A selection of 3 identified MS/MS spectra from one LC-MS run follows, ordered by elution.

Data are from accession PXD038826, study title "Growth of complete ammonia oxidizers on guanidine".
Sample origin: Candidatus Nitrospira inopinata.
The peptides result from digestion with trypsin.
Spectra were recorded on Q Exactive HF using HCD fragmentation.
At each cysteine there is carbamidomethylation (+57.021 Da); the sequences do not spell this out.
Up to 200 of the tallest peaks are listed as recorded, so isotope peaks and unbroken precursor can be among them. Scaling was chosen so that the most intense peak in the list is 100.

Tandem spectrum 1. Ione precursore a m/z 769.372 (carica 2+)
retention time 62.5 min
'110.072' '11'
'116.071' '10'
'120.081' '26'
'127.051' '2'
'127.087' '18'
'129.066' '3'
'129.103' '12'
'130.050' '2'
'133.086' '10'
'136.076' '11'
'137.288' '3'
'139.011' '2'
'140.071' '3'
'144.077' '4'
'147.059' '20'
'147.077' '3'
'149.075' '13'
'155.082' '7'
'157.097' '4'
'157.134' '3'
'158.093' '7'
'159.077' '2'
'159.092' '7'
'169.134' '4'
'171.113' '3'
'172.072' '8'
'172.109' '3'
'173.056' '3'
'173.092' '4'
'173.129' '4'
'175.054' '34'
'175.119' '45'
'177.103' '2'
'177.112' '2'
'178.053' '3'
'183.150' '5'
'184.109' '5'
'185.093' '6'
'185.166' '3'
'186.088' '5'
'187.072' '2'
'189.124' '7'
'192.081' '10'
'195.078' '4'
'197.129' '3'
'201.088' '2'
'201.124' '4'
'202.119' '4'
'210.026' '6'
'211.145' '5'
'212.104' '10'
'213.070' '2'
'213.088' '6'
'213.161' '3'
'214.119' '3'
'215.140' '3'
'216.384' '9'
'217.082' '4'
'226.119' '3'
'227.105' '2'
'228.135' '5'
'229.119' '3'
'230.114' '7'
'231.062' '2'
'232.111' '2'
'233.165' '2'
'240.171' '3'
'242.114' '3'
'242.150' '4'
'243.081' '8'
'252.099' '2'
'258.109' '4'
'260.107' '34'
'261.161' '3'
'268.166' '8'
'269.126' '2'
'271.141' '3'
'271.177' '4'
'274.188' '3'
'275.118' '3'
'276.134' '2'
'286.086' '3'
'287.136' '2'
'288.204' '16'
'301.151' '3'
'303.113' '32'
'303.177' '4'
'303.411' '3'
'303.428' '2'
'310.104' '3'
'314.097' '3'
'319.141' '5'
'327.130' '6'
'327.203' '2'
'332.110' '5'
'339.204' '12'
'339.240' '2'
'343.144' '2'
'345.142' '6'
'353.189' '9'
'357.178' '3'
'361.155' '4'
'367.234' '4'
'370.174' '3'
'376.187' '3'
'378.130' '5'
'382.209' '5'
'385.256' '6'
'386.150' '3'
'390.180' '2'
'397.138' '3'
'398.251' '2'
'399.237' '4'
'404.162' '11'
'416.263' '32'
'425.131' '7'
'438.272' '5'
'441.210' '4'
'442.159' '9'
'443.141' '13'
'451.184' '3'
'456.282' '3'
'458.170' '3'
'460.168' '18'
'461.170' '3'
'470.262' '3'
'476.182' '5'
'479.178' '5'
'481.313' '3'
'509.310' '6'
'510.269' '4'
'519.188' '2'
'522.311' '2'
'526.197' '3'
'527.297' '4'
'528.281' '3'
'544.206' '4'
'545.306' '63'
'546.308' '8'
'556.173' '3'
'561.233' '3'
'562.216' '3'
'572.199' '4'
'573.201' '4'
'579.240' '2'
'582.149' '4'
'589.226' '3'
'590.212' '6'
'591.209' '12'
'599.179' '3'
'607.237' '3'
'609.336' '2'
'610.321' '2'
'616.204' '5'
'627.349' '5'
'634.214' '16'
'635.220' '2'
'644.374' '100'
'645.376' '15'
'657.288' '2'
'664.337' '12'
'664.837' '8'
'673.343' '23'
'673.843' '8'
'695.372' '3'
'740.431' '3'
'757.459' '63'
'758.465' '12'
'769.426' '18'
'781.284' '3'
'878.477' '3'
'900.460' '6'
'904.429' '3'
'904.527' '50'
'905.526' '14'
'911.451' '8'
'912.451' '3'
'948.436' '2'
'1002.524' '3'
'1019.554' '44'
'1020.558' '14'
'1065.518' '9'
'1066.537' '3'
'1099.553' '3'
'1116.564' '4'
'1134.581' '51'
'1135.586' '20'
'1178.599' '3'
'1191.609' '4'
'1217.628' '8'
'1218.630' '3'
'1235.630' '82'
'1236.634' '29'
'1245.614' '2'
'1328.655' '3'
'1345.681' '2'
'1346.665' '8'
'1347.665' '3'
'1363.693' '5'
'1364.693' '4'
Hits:
#1 (carb)-MQTDDFIVEQLR (prob. 0.90)
Protein match: DUF465 domain-containing protein (NITINOP_2798, A0A0S4KX20); Stretches of unproven order: none
Identified fragments:
y1 175.119
y2 288.204
y3 416.263
y4 545.306
y5 644.374
y6 757.459
y7 904.527
y8 1019.554
y9 1134.581
y10 1235.630
y11 1363.693
b1 175.054
b2 303.113
b3 404.162
b4 519.188
b5 634.214
b6 781.284
y1-NH3 158.093
y2-NH3 271.177
y3-H2O 398.251
y3-NH3 399.237
y4-H2O 527.297
y4-NH3 528.281
y5-NH3 627.349
y6-NH3 740.431
y8-NH3 1002.524
y9-H2O 1116.564
y10-H2O 1217.628
y11-H2O 1345.681
y11-NH3 1346.665
y11-H2O²⁺ 673.343
b2-NH3 286.086
b3-H2O 386.150
b5-H2O 616.204
a1 147.059
a2 275.118
internal IV-CO 185.166
internal VE-CO 201.124
internal QT-CO 202.119
internal QT-H2O 212.104
internal IV 213.161
internal TD 217.082
internal VE 229.119
internal QT 230.114
internal DD 231.062
internal FI-CO 233.165
internal QL 242.150
internal EQ 258.109
internal FI 261.161
internal TDD-H2O 314.097
internal QTD-H2O 327.130
internal TDD 332.110
internal QTD 345.142
internal VEQ 357.178
internal DFI 376.187
internal DDF 378.130
internal QTDD 460.168
internal IVEQ 470.262
internal TDDF 479.178
immonium F 120.081
internal QTDD isotope 461.170
y4 isotope 546.308
b5 isotope 635.220
y5 isotope 645.376
y11-H2O²⁺ isotope 673.843
y6 isotope 758.465
y7 isotope 905.526
y8 isotope 1020.558
y9 isotope 1135.586
y10-H2O isotope 1218.630
y10 isotope 1236.634
y11-NH3 isotope 1347.665
y11 isotope 1364.693

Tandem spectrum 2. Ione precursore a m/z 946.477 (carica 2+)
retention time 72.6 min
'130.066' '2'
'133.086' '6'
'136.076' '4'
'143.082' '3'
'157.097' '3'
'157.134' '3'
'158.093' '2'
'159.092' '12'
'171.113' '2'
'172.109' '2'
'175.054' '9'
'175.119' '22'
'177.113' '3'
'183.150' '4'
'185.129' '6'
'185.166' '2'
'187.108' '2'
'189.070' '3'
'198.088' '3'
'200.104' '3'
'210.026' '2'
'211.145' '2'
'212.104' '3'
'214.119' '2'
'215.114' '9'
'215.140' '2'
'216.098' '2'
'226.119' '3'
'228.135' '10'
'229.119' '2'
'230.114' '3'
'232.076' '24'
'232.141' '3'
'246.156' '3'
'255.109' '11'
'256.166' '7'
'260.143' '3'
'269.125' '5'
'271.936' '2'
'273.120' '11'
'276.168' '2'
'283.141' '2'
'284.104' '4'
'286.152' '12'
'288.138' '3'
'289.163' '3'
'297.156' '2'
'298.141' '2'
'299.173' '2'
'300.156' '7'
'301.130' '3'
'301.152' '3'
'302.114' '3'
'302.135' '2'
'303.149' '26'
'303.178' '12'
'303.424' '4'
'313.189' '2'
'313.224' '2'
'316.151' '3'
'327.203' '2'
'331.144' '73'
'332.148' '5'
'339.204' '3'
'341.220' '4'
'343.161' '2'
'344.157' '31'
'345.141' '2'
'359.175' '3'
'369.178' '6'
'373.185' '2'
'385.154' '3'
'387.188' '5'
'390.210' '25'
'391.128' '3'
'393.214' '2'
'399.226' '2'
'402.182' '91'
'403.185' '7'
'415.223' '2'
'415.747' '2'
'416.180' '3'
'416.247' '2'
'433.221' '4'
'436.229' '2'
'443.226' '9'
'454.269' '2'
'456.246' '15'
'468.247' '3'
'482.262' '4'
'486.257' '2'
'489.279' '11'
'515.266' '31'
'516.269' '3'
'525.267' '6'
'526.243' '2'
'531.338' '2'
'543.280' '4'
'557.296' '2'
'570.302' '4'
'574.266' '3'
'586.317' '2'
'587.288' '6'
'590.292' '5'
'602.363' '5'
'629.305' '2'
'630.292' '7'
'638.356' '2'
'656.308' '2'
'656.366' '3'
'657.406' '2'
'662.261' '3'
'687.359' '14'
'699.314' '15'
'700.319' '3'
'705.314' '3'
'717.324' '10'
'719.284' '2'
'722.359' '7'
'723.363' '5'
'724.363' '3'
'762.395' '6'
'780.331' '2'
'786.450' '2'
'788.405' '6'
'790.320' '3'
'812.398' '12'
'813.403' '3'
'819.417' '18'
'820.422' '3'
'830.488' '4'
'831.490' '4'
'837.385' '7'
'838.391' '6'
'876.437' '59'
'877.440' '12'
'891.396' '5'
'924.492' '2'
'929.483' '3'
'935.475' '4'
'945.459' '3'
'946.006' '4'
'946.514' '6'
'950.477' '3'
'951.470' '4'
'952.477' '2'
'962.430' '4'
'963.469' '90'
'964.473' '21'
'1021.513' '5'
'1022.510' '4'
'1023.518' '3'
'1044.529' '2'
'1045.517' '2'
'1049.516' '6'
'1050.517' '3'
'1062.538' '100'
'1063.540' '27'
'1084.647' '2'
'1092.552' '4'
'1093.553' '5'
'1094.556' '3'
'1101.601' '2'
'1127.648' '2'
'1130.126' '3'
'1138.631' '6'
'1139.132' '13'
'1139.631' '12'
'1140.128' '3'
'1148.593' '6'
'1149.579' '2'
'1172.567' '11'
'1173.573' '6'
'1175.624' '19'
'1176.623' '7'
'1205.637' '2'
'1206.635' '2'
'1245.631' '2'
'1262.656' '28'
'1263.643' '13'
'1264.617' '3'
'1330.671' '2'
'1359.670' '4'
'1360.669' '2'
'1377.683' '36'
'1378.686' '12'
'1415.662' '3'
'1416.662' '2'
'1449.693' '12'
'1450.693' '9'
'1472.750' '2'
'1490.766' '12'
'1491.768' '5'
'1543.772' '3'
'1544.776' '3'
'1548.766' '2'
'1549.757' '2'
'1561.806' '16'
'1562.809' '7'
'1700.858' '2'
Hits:
#1 (carb)-MGVALDSIVSGGCIVSGAR (prob. 0.90)
Protein match: Glucose-1-phosphate adenylyltransferase (glgC, A0A0S4KXV4); Stretches of unproven order: none
Identified fragments:
y1 175.119
y2 246.156
y3 303.178
y4 390.210
y5 489.279
y6 602.363
y7 762.395
y8 819.417
y9 876.437
y10 963.469
y11 1062.538
y12 1175.624
y13 1262.656
y14 1377.683
y15 1490.766
y16 1561.806
b1 175.054
b2 232.076
b3 331.144
b4 402.182
b5 515.266
b6 630.292
b7 717.324
b9 929.483
y1-NH3 158.093
y3-NH3 286.152
y4-NH3 373.185
y11-H2O 1044.529
y11-NH3 1045.517
y13-NH3 1245.631
y14-H2O 1359.670
y15-H2O 1472.750
y18-NH3 1700.858
b7-H2O 699.314
b8-H2O 812.398
a3 303.149
internal GV 157.097
internal AL-CO 157.134
internal VA 171.113
internal AL 185.129
internal VS 187.108
internal SGA-H2O 198.088
internal SGA 216.098
internal GVA 228.135
internal LD 229.119
internal LDS-H2O 298.141
internal ALD 300.156
internal VSGG 301.152
internal LDS 316.151
internal GVAL 341.220
internal ALDS 387.188
internal VALD 399.226
internal DSIV 415.223
b3 isotope 332.148
b4 isotope 403.185
b5 isotope 516.269
b7-H2O isotope 700.319
b8-H2O isotope 813.403
y8 isotope 820.422
y9 isotope 877.440
y10 isotope 964.473
y11 isotope 1063.540
y12 isotope 1176.623
y14-H2O isotope 1360.669
y14 isotope 1378.686
y15 isotope 1491.768
y16 isotope 1562.809

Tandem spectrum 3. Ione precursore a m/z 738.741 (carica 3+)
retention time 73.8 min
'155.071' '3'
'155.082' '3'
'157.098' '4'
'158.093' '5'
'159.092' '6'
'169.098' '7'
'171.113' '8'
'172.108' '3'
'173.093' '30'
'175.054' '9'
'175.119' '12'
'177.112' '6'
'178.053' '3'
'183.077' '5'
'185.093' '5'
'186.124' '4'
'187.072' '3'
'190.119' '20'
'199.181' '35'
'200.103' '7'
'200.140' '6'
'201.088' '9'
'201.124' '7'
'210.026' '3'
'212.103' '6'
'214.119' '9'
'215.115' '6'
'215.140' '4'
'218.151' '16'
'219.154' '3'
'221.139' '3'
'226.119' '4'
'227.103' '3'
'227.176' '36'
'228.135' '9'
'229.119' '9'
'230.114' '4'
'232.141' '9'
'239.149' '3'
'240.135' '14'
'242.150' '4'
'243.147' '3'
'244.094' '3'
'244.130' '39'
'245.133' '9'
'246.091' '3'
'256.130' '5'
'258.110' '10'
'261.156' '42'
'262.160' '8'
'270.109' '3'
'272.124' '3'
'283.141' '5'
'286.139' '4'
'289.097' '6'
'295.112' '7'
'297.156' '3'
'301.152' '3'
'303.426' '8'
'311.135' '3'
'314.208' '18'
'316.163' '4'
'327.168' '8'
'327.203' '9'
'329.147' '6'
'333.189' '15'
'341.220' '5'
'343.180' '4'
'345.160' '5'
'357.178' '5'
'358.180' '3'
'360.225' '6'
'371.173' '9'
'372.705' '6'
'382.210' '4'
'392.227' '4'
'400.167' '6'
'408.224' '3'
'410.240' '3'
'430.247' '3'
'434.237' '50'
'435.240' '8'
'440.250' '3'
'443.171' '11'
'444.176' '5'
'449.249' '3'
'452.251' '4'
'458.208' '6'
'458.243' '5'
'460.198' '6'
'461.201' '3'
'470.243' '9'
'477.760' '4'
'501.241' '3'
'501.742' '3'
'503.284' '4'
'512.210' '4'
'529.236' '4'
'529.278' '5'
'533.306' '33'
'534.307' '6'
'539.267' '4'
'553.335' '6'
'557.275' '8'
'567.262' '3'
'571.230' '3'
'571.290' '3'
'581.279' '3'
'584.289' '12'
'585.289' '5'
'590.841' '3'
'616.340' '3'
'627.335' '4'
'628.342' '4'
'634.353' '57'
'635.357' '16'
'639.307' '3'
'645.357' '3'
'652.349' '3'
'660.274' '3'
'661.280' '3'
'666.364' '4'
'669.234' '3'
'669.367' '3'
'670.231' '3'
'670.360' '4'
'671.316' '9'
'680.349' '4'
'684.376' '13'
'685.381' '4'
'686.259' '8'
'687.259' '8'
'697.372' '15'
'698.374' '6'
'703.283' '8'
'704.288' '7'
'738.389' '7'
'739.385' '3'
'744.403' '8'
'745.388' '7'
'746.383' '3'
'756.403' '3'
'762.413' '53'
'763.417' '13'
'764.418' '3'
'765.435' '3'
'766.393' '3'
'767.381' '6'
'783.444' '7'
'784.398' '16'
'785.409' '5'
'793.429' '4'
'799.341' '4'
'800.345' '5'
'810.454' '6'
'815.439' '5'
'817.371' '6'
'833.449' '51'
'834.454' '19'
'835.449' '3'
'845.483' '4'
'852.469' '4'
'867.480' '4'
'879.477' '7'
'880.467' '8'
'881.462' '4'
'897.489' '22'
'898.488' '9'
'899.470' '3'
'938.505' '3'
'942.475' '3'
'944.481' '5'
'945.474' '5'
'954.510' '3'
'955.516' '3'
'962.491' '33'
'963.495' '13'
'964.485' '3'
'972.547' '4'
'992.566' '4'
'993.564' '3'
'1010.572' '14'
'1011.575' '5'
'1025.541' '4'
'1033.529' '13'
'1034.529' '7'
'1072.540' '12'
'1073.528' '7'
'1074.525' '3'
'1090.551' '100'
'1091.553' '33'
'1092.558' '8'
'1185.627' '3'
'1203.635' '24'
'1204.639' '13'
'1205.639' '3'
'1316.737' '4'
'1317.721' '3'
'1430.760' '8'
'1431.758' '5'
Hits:
#1 LLSPAAMVNLLGAEAQTVTTGR at M+1 (prob. 0.99)
Protein match: N5-carboxyaminoimidazole ribonucleotide synthase (purK, A0A0S4KST8); Stretches of unproven order: P4-A6
Identified fragments:
y1 175.119
y2 232.141
y3 333.189
y4 434.237
y5 533.306
y6 634.353
y7 762.413
y8 833.449
y9 962.491
y10 1033.529
y11 1090.551
y12 1203.635
y14 1430.760
b2 227.176
b3 314.208
b6 553.335
b7 684.376
b8 783.444
b9 897.489
b10 1010.572
y1-NH3 158.093
y2-NH3 215.115
y3-NH3 316.163
y6-H2O 616.340
y7-H2O 744.403
y7-NH3 745.388
y7-H2O²⁺ 372.705
y8-H2O 815.439
y8-H2O²⁺ 408.224
y9-H2O 944.481
y9-NH3 945.474
y11-H2O 1072.540
y11-NH3 1073.528
y12-H2O 1185.627
b7-H2O 666.364
b8-H2O 765.435
b9-H2O 879.477
b9-NH3 880.467
b10-H2O 992.566
a2 199.181
internal SP-CO 157.098
internal PA 169.098
internal LG 171.113
internal AQ-CO 172.108
internal AE-CO 173.093
internal AE-H2O 183.077
internal SP 185.093
internal VN-CO 186.124
internal AQ 200.103
internal NL-CO 200.140
internal AE 201.088
internal LS 201.124
internal QT-H2O 212.103
internal VN 214.119
internal NL 228.135
internal QT 230.114
internal PAA 240.135
internal LGA 242.150
internal SPA 256.130
internal GAE 258.110
internal AEA 272.124
internal AQT-H2O 283.141
internal AQT 301.152
internal EAQ-H2O 311.135
internal SPAA 327.168
internal VNL 327.203
internal EAQ 329.147
internal NLL 341.220
internal MVN 345.160
internal PAAM 371.173
internal MVNL 458.243
internal PAAMV 470.243
internal PAAMVN 584.289
y4 isotope 435.240
y5 isotope 534.307
internal PAAMVN isotope 585.289
y6 isotope 635.357
b7 isotope 685.381
y7 isotope 763.417
y7 2nd isotope 764.418
y8 isotope 834.454
b9 isotope 898.488
y9 isotope 963.495
b10-H2O isotope 993.564
b10 isotope 1011.575
y10 isotope 1034.529
y11-NH3 isotope 1074.525
y11 isotope 1091.553
y11 2nd isotope 1092.558
y12 isotope 1204.639
y12 2nd isotope 1205.639
y14 isotope 1431.758